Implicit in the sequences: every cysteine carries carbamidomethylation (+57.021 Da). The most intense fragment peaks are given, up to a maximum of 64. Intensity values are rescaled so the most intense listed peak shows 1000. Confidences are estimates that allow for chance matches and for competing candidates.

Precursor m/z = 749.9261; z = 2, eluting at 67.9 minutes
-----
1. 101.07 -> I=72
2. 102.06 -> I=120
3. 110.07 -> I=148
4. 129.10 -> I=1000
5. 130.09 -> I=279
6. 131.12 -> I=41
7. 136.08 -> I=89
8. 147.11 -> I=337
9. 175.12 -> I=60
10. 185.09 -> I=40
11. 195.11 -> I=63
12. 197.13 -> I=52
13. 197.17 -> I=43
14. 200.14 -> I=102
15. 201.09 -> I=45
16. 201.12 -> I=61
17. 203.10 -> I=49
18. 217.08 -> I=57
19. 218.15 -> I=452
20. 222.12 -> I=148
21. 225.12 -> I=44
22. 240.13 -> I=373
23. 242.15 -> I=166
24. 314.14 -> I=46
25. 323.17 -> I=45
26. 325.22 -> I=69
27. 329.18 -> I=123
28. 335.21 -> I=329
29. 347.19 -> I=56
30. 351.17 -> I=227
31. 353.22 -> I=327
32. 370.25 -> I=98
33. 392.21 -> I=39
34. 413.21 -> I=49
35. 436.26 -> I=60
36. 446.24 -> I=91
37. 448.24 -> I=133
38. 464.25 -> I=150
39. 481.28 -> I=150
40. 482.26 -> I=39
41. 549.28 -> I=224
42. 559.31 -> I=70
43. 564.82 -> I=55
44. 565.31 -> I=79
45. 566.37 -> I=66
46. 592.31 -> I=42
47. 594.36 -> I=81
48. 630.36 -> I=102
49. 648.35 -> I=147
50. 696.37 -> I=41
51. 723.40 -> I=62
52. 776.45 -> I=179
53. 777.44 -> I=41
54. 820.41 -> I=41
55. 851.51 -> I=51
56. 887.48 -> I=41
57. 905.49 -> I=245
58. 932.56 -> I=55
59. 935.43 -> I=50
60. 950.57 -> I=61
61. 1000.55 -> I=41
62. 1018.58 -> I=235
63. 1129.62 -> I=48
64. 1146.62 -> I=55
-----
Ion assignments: y1 147.11, y2 218.15, y3 347.19, y4 448.24, y5 549.28, y6 648.35, y7 776.45, y8 905.49, y9 1018.58, b2 240.13, b3 353.22, b4 481.28, b5 594.36, b6 723.40, b8 950.57, y1-H2O 129.10, y1-NH3 130.09, y2-H2O 200.14, y2-NH3 201.12, y3-H2O 329.18, y10-NH3 1129.62, y10-H2O²⁺ 564.82, y10-NH3²⁺ 565.31, b2-H2O 222.12, b3-H2O 335.21, b4-NH3 464.25, b8-H2O 932.56, a3 325.22, a5 566.37, internal-TT-H2O 185.09, internal-EA 201.09, internal-TT 203.10, internal-LQ 242.15, internal-KLQ 370.25, Q immonium 101.07, E immonium 102.06
Assignment: [Gln->pyro-Glu]-QKLQLEKVTTEAK
Probability: 99%
Modified residues: cyclisation to pyroglutamate on the N-terminus; Error: -1.7 ppm; Share of listed intensity explained: 78%; Backbone bonds with an ion: 11 of 12; Neutral mass: 1497.838 Da

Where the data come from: The material is from Homo sapiens. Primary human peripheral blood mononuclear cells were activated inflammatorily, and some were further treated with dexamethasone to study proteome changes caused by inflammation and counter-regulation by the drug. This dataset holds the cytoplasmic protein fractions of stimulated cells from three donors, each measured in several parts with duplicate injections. Sample conditions: material: peripheral blood mononuclear cells; treatment: inflammatory stimulation; extract: cytoplasmic protein fraction; method: Q Exactive, shotgun LC-MS/MS. Proteins were cut into peptides with trypsin. Ions fragmented via HCD.